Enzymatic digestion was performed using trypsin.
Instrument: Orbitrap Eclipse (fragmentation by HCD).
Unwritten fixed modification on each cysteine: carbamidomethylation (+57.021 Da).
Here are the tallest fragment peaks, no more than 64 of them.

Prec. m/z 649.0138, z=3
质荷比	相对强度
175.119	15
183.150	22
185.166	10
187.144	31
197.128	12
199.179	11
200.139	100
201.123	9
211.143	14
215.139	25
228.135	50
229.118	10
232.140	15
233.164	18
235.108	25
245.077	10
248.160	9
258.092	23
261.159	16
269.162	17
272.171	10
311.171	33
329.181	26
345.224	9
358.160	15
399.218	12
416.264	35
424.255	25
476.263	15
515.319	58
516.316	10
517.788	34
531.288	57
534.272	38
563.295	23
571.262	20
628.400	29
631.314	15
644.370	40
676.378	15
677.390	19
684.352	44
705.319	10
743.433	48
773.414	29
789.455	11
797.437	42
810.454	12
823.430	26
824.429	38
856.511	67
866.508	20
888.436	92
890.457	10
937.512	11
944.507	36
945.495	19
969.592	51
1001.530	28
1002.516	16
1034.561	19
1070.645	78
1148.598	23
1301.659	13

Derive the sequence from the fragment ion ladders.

Precursor: m/z 649.0138; charge: 3+; neutral mass: 1944.020 Da.

y series from the C-terminal end, starting value H2O + H+ (19.018):
y1 175.119: +156.101 = R
y2 232.140: +57.021 = G
y3 345.224: +113.084 = L/I
y4 416.264: +71.040 = A
y5 531.288: +115.024 = D
y6 644.370: +113.082 = L/I
y7 773.414: +129.044 = E
y8 888.436: +115.022 = D
y9 1001.530: +113.094 = L/I
y10 1148.598: +147.068 = F
MH+ exceeds the last y ion by 796.43, corresponding to a gap, not read here

b-ion ladder, read starting at the N-terminus, from a single proton (1.007):
b(n) 571.262: +570.255 = a gap, not read here
b(n) 684.352: +113.090 = L/I
b(n) 797.437: +113.085 = L/I
b(n) 944.507: +147.070 = F
b(n) 1301.659: +357.152 = a gap, not read here

So far the sequence reads <570.255>LLFLDELDALGR, with masses in place of the unread parts. I and L are not distinguished.

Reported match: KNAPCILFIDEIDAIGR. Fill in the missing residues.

- KNAPC[Carbamidomethyl]: calculated 570.258, observed 570.255
Whole peptide: calculated 1944.014 Da, measured 1944.020.

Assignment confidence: 90%
What each peak is:
y8: 888.436
y5: 531.288
b6: 684.352
b7: 797.437
y6: 644.370
internal-CILF: 534.272
b8: 944.507
y4: 416.264
y7: 773.414
y9: 1001.530
y10: 1148.598
b5: 571.262
y1: 175.119
y2: 232.140
internal-IDE: 358.160
b11: 1301.659
b7²⁺: 399.218
y3: 345.224